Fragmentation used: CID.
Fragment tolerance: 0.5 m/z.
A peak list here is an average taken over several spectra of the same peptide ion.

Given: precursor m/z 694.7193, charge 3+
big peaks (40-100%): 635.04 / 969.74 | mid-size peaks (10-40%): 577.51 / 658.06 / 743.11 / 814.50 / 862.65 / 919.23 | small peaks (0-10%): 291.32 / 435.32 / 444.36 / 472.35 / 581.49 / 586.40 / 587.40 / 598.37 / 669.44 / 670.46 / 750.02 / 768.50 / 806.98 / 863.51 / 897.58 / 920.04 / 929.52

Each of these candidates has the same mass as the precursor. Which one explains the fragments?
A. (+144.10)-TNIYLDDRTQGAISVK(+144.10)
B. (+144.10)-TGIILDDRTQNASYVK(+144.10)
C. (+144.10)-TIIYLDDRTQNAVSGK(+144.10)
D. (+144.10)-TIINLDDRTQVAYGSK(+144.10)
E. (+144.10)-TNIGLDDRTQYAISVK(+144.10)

D, that is, (+144.10)-TIINLDDRTQVAYGSK(+144.10).

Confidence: 99%
Matched peaks: 291.32 [y1], 435.32 [y3], 598.37 [y4], 669.44 [y5], 768.50 [y6], 577.51 [y9^2], 635.04 [y10^2], 862.65 [y14^2], 919.23 [y15^2], 472.35 [b3], 586.40 [b4], 814.50 [b6], 929.52 [b7], 658.06 [b10^2], 743.11 [b12^2], 444.36 [a3], 587.40 [b4 M+1], 670.46 [y5 M+1]